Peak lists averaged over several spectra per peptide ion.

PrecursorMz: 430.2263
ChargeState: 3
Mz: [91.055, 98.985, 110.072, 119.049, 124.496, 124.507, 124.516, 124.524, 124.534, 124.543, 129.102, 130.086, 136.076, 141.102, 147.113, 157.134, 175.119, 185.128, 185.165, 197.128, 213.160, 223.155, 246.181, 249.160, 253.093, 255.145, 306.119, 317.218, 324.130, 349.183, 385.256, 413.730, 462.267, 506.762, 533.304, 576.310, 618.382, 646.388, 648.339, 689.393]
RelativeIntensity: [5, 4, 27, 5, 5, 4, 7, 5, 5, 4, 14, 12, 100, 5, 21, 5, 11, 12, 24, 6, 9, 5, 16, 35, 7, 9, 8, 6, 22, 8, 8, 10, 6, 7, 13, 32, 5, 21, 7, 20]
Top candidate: YIADHINLSSR
Est. probability: 99%
Modifications: none | Formula: C56H89N17O18 | Share of listed intensity explained: 56% | Taxon: Escherichia coli | Order not fixed by the main ion series: Y1-I2, A3-D4
Peaks accounted for:
175.119 → y1
349.183 → y3
462.267 → y4
576.310 → y5
689.393 → y6
413.730 → y7^2
506.762 → y9^2
249.160 → a2
157.134 → int(IA-CO)
185.128 → int(IA)
253.093 → int(DH)
324.130 → int(ADH)
110.072 → imm(H)
136.076 → imm(Y)

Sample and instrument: This sample is of Escherichia coli origin. Method used for fragmentation: HCD.